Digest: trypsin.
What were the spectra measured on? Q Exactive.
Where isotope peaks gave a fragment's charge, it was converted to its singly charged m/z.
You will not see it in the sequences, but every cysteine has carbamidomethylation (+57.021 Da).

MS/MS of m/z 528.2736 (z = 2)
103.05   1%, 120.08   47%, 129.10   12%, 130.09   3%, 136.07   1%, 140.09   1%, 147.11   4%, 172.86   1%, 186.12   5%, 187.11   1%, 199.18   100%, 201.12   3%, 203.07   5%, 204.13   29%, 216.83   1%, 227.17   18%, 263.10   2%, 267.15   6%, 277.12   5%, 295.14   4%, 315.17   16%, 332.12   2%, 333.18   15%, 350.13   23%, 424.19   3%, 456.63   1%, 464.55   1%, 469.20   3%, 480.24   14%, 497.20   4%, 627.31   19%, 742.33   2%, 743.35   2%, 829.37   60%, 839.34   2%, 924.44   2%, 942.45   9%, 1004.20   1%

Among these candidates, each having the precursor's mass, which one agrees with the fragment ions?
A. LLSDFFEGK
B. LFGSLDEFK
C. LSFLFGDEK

Answer: A
Matches (b and y ions) = 9 for A, 2 for B and 3 for C.

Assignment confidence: 99%
Interpreted peaks:
ion	m/z
a(2)	199.18
y(7)	829.37
immonium F	120.08
y(2)	204.13
int. SDF	350.13
y(5)	627.31
b(2)	227.17
y(3)-H2O	315.17
y(3)	333.18
y(4)	480.24
y(1)-H2O	129.10
y(8)	942.45
int. FF-CO	267.15
int. FE	277.12
y(2)-H2O	186.12
int. SD	203.07
int. SDFF	497.20
y(1)	147.11
int. FF	295.14
int. LS	201.12
int. FFE	424.19
y(1)-NH3	130.09
y(6)	742.33
int. DF	263.10
y(8)-H2O	924.44
int. SDF-H2O	332.12
y(2)-NH3	187.11